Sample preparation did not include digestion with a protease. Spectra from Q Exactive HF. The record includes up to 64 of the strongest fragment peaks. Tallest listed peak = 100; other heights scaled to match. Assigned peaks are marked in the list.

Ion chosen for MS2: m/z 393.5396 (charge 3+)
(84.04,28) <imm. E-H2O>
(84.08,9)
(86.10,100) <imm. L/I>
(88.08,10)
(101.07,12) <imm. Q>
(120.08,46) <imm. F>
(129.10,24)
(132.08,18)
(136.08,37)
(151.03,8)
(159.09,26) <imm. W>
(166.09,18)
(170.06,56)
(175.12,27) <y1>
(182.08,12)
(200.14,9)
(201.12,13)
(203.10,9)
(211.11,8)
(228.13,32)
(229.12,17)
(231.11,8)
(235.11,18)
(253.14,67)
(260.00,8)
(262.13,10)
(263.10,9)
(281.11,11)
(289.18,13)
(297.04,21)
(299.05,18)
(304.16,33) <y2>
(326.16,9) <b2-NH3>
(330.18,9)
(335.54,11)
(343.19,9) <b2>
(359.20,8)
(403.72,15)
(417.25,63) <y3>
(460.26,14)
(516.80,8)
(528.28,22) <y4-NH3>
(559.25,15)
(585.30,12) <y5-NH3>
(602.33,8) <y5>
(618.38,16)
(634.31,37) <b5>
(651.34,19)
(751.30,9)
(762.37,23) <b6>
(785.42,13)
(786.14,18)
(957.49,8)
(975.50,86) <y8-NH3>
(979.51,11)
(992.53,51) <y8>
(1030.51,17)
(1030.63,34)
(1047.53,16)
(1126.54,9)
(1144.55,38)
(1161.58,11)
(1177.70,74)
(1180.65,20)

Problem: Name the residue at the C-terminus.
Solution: R = arginine.

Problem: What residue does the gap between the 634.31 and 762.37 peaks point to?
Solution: Gap of 128.06 observed, consistent with residue mass 128.06 for glutamine (Q).

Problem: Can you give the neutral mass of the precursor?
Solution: In daltons, 1177.597, from (m/z − 1.00728) × 3.

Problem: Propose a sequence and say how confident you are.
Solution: WRFSGQIER
Match confidence: near certain, 99%

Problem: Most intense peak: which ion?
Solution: m/z 86.10 corresponds to imm. L/I, i.e. the immonium ion of leucine or isoleucine.

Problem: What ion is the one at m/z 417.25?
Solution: The ion observed at m/z 417.25 is y3. It represents the last 3 residues (IER), charge 1+.